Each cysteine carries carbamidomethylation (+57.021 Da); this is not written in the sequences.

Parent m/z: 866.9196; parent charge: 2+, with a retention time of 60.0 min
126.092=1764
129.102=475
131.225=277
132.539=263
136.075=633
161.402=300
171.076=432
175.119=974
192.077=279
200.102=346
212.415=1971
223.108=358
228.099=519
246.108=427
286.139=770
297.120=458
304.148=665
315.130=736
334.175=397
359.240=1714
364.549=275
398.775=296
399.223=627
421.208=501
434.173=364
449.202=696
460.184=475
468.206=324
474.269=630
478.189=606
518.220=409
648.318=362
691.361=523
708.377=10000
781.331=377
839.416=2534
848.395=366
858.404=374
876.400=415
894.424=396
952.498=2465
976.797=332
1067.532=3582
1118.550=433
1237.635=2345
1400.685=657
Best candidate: SGTSYK[Acetyl]DLMPHDLAR
ID confidence: 99%
Calculated monoisotopic mass: 1731.8250 Da
Precursor mass error: -0.2 ppm
Share of listed intensity explained: 79%
Organism: Homo sapiens
Precursor neutral mass: 1731.825 Da
Peptide ends: one end was not made by the enzyme
What each peak is: y1 (175.119), y3 (359.240), y4 (474.269), y6 (708.377), y7 (839.416), y8 (952.498), y9 (1067.532), y10 (1237.635), y11 (1400.685), b3 (246.108), b7 (781.331), b8 (894.424), y6-17 (691.361), b3-18 (228.099), b4-18 (315.130), b5-18 (478.189), b8-18 (876.400), prec-17(2+) (858.404), internal-K[Acetyl]D (286.139), internal-YK[Acetyl] (334.175), internal-K[Acetyl]DL (399.223), internal-SYK[Acetyl] (421.208), internal-YK[Acetyl]D (449.202), immonium K(ac)-17 (126.092), immonium Y (136.075)

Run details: Source organism: Homo sapiens. The proteins had been digested by trypsin. The experiment used Q Exactive HF as its mass spectrometer.